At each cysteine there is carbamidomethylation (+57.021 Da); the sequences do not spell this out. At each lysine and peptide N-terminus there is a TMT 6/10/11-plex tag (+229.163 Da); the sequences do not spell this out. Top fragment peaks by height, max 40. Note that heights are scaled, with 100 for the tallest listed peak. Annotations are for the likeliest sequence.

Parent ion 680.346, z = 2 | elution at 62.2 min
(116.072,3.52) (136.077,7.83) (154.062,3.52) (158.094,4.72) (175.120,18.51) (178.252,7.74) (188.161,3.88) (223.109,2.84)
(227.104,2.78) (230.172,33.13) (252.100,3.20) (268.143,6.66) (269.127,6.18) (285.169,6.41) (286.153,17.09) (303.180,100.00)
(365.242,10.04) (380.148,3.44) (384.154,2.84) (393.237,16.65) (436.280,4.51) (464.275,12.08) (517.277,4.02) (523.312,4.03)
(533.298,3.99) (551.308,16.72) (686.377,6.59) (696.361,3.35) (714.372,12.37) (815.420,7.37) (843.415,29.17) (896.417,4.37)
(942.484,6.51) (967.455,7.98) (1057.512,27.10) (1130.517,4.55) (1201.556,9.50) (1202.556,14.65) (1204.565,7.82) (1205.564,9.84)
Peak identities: 303.180 = y2+; 230.172 = intact tag; 843.415 = b5+; 1057.512 = b7+; 175.120 = y1+; 286.153 = y2-NH3+; 551.308 = b3+; 393.237 = b1+; 714.372 = b4+; 464.275 = b2+; 365.242 = a1+; 967.455 = y8+; 136.077 = imm(Y); 815.420 = a5+; 686.377 = a4+; 942.484 = b6+; 285.169 = y2-H2O+; 158.094 = y1-NH3+; 436.280 = a2+; 896.417 = y7+; 523.312 = a3+; 517.277 = y4+; 533.298 = b3-H2O+; 380.148 = int(SYE); 696.361 = b4-H2O+
Assignment: YASYEVDQR
Match confidence: high
PTMs: only the fixed ones | Elemental formula: C57[13C]4H91N14[15N]O20 | Calculated mass: 1358.6669 Da | Matched intensity: 80% | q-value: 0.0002 | From protein: Fumarate reductase/succinate dehydrogenase flavoprotein domain protein (Dhaf_1103, B8FZT9) | Observed mass: 1358.677 Da | Residues the ladder does not order: none

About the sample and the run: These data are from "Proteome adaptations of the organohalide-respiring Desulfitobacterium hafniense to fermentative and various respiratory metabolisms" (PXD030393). Taxon: Desulfitobacterium hafniense DCB-2. Conditions of this sample: strain: DCB-2; material: cells; extract: OFF-Gel peptide fraction; fraction: 02. The proteins had been digested by trypsin. Instrument and fragmentation method: Orbitrap Fusion Lumos, HCD.